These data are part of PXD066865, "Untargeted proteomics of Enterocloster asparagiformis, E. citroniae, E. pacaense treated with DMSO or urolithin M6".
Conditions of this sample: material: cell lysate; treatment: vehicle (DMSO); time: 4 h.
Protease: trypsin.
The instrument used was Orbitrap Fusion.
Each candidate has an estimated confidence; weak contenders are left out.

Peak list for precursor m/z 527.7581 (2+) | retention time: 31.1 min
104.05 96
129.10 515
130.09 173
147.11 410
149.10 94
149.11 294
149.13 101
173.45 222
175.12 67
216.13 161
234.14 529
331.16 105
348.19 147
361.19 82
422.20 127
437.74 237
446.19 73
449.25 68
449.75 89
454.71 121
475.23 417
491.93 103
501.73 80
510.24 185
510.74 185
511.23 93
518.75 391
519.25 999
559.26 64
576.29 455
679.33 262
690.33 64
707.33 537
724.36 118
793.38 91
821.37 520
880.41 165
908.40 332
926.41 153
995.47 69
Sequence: RGFTNMNSK [high, 99%]
Mods: none
Formula: C43H71N15O14S
Calculated mass: 1053.5026 Da
Error: -0.9 ppm
Bond coverage: 5 of 8
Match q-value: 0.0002
Measured neutral mass: 1053.502 Da
Order not shown by the fragments: R1-F3, T4-N5
Peak identities:
147.11,y1
234.14,y2
348.19,y3
361.19,b3
576.29,b5
707.33,b6
821.37,b7
908.40,b8
454.71,b8++
129.10,y1-H2O
130.09,y1-NH3
216.13,y2-H2O
331.16,y3-NH3
559.26,b5-NH3
446.19,b8-NH3++
679.33,a6
793.38,a7
880.41,a8
518.75,parent-H2O++
519.25,parent-NH3++
104.05,imm M